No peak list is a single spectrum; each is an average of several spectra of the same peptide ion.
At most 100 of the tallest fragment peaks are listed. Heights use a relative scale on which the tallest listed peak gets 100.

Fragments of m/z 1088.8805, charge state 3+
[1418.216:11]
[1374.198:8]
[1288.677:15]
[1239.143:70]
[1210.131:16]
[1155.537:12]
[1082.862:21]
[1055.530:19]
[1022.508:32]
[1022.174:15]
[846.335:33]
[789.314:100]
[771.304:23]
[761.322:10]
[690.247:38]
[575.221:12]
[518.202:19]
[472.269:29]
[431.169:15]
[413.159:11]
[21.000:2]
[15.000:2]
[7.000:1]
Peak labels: y4 at 472.27; y19++ at 1055.53; y22++ +PLV at 1210.13; y26++ at 1374.20; y29+++ +TES at 1022.17; b4 at 431.17; b5 +S at 518.20; b6 +G at 575.22; b7 +D at 690.25; b8 +V at 789.31; b9 +G at 846.34; b12 +PLV at 1155.54; b4-H2O at 413.16; b8-H2O at 771.30; a8 at 761.32; precursor-H2O+++ at 1082.86; y29+++ isotope at 1022.51
Putative peptide: AETESGDVGPLVTEADIQHIVSSWTGIPVEK [90%]
Modifications: none
Theoretical neutral mass: 3263.6198 Da
Matched intensity: 80%
Cleavages seen: 9 of 30
Residues the ladder does not order: A1-E2, T3-E4, P10-V12, T13-I27, P28-K31

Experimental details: Taxonomy: Zea mays. Fragmentation: CID.